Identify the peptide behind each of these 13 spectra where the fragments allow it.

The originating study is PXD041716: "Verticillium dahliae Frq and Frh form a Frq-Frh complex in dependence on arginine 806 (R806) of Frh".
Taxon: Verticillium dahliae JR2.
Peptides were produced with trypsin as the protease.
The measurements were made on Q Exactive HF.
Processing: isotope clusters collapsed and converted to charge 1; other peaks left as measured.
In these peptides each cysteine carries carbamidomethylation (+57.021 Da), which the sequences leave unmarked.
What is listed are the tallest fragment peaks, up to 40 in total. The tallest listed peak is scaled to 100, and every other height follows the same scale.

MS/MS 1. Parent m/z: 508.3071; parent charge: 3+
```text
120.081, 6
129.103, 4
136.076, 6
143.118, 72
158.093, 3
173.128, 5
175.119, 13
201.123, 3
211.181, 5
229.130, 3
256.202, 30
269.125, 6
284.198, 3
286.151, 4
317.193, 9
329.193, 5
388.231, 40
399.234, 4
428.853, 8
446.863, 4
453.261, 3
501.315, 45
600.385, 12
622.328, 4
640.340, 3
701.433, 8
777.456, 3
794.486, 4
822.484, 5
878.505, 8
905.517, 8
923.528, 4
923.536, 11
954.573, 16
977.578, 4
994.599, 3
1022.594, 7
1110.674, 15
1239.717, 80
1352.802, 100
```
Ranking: unassigned
Observed mass: 1521.899 Da

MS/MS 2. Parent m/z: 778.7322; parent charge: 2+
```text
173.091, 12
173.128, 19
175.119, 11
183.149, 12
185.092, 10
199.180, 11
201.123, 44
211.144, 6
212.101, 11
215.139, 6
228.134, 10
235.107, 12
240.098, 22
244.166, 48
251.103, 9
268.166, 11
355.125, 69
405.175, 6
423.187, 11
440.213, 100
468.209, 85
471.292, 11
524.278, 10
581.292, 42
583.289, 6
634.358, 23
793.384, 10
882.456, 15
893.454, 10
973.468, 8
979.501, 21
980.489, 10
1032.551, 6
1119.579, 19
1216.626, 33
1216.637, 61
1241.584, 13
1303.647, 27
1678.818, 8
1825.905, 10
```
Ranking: no peptide assigned
Observed mass: 1555.450 Da

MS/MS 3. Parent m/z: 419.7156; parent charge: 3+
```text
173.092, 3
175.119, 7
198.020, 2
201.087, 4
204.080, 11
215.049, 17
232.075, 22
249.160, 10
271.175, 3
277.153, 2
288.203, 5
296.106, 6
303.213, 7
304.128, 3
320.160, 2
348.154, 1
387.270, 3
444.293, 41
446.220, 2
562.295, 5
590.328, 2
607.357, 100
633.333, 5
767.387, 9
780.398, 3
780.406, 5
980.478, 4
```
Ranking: not identified
Observed mass: 1256.125 Da

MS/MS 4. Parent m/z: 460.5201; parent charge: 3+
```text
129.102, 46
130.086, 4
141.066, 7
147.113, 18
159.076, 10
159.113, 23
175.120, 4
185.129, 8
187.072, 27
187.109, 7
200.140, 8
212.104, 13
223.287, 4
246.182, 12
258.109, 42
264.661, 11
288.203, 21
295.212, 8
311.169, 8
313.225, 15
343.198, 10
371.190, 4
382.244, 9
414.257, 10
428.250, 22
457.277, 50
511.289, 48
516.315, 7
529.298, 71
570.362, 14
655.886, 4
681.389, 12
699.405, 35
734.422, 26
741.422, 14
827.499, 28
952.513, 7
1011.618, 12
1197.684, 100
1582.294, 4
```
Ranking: unidentified
Observed mass: 1378.538 Da

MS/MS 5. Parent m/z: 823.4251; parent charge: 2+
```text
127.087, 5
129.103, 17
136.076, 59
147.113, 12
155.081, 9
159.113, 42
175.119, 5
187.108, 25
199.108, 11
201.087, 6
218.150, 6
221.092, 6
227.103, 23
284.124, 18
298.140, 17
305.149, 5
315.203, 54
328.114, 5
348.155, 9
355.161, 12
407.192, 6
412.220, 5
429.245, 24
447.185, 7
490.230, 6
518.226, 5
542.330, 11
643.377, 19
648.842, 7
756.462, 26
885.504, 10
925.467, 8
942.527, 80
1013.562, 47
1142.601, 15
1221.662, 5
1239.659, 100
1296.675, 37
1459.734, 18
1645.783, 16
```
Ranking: no reliable match
Observed mass: 1644.836 Da

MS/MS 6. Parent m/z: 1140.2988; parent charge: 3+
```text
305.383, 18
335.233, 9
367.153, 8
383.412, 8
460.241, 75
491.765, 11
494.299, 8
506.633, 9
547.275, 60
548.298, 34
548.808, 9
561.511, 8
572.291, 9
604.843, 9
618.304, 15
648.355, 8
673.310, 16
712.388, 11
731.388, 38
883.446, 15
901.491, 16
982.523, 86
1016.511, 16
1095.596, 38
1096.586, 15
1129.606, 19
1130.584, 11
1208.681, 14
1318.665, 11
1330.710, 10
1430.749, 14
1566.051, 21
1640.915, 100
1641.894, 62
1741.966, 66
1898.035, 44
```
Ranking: unidentified
Observed mass: 3417.875 Da

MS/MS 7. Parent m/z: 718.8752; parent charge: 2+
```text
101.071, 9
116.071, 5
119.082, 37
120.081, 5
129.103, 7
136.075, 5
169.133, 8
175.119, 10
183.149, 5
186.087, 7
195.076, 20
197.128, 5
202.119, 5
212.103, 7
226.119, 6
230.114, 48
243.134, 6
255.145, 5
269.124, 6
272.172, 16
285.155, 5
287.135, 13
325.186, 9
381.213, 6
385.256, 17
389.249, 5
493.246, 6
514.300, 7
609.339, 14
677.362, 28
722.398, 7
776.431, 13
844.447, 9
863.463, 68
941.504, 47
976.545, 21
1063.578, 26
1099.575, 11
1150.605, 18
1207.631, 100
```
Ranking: unassigned
Observed mass: 1435.736 Da

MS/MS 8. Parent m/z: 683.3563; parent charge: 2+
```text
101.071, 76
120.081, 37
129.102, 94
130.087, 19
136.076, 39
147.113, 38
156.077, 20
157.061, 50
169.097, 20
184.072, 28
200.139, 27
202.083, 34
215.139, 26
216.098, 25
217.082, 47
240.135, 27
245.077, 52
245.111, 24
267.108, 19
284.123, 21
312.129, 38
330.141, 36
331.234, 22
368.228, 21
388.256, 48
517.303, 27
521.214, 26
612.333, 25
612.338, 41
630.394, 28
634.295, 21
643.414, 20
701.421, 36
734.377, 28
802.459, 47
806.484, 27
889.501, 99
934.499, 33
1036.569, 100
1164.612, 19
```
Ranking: unknown
Observed mass: 1364.698 Da

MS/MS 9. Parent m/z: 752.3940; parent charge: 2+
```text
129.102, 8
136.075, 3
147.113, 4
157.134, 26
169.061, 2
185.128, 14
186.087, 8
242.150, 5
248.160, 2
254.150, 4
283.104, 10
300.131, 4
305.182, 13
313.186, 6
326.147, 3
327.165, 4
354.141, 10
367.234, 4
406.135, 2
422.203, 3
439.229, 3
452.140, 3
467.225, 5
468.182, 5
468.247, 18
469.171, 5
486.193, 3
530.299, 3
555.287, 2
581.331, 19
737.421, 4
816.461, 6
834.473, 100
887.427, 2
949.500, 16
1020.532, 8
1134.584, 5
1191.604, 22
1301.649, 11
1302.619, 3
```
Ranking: not identified
Observed mass: 1502.773 Da

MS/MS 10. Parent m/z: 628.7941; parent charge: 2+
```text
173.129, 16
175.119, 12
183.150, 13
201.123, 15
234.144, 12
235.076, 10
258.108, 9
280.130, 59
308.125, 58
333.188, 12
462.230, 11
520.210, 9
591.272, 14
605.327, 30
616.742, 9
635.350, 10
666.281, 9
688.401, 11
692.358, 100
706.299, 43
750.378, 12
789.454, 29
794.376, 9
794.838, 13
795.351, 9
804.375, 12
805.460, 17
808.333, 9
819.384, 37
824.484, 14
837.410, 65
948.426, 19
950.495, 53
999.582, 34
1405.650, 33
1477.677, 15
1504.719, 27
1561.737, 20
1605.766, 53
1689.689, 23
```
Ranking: no confident match
Observed mass: 1255.574 Da

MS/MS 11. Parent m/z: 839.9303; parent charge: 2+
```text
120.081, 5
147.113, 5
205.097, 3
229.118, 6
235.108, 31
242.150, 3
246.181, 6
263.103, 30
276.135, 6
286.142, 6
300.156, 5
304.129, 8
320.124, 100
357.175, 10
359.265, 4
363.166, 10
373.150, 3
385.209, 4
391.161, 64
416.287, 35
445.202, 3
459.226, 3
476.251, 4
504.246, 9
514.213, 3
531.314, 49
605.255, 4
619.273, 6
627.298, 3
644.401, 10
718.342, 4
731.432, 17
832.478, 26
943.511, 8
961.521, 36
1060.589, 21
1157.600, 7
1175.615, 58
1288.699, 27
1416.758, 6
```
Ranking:
  DLFQDIDKLIDDTK	0.25
  DLFDQIDKLIDDTK	0.05
Two adjacent residues could be the other way round.
Observed mass: 1677.846 Da
Marked peaks for the first candidate: imm. F at 120.081 | y1 at 147.113 | b2 at 229.118 | internal QDI at 357.175 | internal FQD at 391.161 | a4 at 476.251 | b4 at 504.246 | b5 at 619.273 | y7 at 832.478 | y9 at 1060.589 | y10-H2O at 1157.600 | y10 at 1175.615

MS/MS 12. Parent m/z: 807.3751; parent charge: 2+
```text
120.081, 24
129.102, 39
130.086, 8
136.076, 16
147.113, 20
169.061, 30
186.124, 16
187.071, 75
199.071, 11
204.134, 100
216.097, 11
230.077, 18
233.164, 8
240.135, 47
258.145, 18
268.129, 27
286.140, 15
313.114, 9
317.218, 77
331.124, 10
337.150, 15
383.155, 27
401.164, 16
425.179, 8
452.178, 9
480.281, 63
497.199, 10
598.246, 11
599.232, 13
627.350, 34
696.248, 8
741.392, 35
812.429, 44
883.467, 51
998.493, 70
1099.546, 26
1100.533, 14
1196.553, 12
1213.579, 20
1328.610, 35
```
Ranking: unknown
Observed mass: 1612.736 Da

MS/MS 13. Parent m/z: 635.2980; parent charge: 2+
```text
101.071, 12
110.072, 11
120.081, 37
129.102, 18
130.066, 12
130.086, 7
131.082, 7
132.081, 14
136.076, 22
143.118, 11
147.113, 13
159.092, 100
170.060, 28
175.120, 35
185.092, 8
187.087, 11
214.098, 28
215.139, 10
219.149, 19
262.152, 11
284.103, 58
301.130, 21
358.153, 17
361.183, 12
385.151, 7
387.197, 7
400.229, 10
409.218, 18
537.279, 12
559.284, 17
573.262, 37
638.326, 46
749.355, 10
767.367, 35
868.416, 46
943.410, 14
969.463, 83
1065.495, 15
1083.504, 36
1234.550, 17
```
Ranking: unidentified
Observed mass: 1268.581 Da